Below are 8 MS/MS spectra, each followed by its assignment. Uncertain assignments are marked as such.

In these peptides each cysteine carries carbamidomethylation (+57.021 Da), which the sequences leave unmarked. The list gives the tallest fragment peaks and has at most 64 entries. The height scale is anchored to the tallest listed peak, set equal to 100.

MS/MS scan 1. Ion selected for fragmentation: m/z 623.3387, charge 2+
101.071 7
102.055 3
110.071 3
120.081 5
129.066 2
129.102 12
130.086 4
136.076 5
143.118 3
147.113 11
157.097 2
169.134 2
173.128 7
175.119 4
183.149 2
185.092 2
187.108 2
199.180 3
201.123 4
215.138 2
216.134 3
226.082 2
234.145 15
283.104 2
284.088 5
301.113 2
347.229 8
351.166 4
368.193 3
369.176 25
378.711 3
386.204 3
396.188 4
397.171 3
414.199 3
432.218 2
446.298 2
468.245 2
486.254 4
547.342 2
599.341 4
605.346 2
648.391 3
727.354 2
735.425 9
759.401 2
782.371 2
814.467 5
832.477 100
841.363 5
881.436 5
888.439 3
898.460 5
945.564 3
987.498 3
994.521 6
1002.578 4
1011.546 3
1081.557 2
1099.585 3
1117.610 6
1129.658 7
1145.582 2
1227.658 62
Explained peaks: nothing assigned
Rank 1: no peptide assigned

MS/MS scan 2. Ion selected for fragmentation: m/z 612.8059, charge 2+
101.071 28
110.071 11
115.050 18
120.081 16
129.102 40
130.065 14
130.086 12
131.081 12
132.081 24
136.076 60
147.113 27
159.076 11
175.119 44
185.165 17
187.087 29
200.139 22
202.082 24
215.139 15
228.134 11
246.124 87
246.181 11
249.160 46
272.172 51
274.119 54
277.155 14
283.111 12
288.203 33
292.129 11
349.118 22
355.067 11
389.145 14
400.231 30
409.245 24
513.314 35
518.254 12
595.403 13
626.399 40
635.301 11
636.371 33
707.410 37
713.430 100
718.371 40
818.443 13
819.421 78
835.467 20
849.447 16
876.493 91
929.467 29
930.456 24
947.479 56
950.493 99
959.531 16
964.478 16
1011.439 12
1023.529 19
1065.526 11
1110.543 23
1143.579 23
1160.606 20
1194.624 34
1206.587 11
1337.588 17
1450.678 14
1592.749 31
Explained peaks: 175.119 = y1 | 272.172 = y2 | 400.231 = y3 | 513.314 = y4 | 626.399 = y5 | 713.430 = y6 | 876.493 = y7 | 1023.529 = y8 | 202.082 = b2 | 349.118 = b3 | 959.531 = y8-CH4SO | 101.071 = imm(Q) | 136.076 = imm(Y)
Rank 1: SNM[Oxidation]YSLLQPR 99%
Error: +0.3 ppm
Bonds covered: 8 of 9
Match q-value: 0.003

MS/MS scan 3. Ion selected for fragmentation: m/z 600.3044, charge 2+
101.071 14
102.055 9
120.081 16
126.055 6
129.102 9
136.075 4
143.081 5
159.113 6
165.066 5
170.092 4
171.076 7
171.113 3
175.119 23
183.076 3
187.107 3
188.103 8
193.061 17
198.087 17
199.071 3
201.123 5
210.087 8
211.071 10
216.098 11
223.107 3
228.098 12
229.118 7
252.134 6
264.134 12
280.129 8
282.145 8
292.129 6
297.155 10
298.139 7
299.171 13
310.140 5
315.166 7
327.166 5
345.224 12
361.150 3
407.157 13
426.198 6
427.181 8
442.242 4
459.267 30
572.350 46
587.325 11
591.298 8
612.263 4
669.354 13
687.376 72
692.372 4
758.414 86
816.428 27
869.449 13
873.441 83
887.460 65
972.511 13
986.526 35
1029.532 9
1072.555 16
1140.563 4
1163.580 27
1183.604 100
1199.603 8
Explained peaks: nothing assigned
Rank 1: no reliable match

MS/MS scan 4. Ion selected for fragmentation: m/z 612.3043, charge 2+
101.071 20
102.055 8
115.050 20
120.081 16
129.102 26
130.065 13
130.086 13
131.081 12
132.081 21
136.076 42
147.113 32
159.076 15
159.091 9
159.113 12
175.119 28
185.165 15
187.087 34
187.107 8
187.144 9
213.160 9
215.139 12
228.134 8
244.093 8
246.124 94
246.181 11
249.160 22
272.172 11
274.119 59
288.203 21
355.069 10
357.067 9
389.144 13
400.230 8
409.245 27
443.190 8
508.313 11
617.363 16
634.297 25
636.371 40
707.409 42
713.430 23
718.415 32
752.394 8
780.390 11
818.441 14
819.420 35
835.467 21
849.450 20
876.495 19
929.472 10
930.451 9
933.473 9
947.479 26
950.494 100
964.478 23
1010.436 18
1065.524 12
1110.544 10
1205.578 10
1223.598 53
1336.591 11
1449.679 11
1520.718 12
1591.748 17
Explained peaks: 147.113 = y1 | 246.181 = y2 | 409.245 = y3 | 508.313 = y4 | 636.371 = y6 | 707.409 = y7 | 835.467 = y8 | 950.494 = y9 | 274.119 = b2 | 389.144 = b3 | 129.102 = y1-H2O | 130.086 = y1-NH3 | 818.441 = y8-NH3 | 933.473 = y9-NH3 | 246.124 = a2 | 1223.598 = precursor | 228.134 = internal GAV | 244.093 = internal DQ | 101.071 = imm(Q) | 136.076 = imm(Y) | 159.091 = imm(W)
Rank 1: SWDQAGAVYVK 98%
Error: -3.4 ppm
Bonds covered: 8 of 10
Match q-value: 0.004

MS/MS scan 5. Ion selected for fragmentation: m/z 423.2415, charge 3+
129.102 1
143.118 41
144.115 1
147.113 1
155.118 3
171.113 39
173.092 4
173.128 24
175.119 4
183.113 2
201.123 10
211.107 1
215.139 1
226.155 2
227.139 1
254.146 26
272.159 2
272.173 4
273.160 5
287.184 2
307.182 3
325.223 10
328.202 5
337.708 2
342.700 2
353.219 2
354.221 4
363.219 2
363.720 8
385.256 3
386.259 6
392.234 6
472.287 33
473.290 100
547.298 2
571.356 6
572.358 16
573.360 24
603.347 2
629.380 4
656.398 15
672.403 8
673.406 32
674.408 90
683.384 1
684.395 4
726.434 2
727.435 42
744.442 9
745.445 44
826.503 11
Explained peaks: nothing assigned
Rank 1: no confident match

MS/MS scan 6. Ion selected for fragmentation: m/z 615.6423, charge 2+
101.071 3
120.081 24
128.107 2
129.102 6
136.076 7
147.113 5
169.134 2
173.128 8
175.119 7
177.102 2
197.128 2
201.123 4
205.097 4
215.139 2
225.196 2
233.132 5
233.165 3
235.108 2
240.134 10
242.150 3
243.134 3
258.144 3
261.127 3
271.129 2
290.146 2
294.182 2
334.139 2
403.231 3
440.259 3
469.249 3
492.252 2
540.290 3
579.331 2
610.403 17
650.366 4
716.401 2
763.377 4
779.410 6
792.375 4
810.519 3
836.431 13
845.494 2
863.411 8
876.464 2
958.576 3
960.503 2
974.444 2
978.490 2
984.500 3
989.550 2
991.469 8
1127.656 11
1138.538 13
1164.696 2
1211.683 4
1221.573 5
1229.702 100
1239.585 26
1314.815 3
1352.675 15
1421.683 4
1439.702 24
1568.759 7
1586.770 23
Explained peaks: nothing assigned
Rank 1: unassigned

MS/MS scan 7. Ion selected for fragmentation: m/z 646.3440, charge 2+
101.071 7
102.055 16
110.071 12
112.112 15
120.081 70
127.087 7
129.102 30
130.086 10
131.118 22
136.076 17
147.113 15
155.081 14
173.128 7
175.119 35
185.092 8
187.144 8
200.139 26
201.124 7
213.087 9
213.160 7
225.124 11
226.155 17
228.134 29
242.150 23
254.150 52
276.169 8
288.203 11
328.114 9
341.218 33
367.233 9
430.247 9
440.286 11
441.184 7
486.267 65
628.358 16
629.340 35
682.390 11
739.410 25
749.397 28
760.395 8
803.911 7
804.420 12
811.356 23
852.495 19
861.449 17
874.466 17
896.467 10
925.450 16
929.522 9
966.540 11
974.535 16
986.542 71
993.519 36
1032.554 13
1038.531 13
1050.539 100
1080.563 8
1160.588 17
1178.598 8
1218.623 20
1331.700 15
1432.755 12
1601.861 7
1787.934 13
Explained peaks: 175.119 = y1 | 288.203 = y2 | 749.397 = y6 | 896.467 = y7 | 993.519 = y8 | 1050.539 = y9 | 1178.598 = y10 | 242.150 = b2 | 929.522 = y8-CH4SO | 986.542 = y9-CH4SO | 1160.588 = y10-H2O | 225.124 = b2-NH3 | 341.218 = internal VQL | 101.071 = imm(Q) | 120.081 = imm(F)
Rank 1: IQGPFSM[Oxidation]VQLR 50%; or IQGPFSVM[Oxidation]QLR 45%
The fragments do not clearly separate these candidates.

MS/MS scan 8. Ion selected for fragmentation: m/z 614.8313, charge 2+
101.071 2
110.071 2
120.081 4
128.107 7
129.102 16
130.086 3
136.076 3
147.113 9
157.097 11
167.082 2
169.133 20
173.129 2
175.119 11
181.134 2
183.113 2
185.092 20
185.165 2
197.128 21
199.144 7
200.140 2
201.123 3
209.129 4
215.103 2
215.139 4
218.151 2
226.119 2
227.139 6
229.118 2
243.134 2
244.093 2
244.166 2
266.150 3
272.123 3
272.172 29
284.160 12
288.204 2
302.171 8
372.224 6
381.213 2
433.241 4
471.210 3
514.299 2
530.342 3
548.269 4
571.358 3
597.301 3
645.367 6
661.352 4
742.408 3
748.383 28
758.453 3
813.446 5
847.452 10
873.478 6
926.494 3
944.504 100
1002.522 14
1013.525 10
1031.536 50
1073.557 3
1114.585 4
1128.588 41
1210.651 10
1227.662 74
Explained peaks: 175.119 = y1 | 288.204 = y2 | 514.299 = y4 | 742.408 = y6 | 813.446 = y7
Rank 1: ASSAVAVEPELR 30%; or LSTTTHRGAQR selected as M+1 10%; or other 60%
The fragments do not clearly separate these candidates.

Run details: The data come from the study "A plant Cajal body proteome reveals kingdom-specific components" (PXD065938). The sample was prepared from Nicotiana benthamiana. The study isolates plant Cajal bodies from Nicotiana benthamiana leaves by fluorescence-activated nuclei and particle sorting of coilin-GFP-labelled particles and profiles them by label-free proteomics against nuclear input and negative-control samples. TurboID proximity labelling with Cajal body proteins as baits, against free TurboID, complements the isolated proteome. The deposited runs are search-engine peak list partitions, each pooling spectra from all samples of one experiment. The protease used was trypsin. These are deconvoluted peaks, so an ion of higher charge, the precursor included, can appear at its 1+ m/z.